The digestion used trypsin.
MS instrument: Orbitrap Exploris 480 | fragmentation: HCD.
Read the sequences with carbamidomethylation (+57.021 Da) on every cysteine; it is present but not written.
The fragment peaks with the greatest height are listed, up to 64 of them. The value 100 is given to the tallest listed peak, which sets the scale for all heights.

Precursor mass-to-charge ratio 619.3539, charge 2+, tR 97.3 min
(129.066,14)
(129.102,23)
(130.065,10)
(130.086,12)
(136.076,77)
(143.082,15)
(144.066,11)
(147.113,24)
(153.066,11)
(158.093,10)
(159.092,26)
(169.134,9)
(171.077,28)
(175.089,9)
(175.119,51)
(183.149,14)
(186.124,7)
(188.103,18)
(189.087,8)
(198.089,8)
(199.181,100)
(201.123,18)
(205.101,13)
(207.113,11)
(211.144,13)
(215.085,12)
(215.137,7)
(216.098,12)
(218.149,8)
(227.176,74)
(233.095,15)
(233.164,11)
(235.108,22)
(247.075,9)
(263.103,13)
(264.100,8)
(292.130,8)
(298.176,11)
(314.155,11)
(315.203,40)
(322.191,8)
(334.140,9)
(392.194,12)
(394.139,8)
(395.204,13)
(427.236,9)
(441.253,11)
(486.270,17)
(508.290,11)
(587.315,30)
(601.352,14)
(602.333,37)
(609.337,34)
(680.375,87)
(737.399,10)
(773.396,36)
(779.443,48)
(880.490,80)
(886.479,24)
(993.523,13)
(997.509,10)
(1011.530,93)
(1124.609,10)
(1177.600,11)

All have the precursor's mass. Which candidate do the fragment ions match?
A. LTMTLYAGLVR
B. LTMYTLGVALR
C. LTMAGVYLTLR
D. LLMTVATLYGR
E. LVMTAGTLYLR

LLMTVATLYGR, labeled D.

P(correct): 0.99
Fragment ions: 136.076 imm(Y) | 158.093 y1-NH3 | 175.119 y1 | 199.181 a2 | 201.123 int TV | 205.101 int MT-CO | 215.085 int MT-H2O | 215.137 int TL | 227.176 b2 | 233.095 int MT | 395.204 y3 | 441.253 b4-H2O | 508.290 y4 | 609.337 y5 | 680.375 y6 | 779.443 y7 | 880.490 y8 | 993.523 y9-H2O | 1011.530 y9 | 1124.609 y10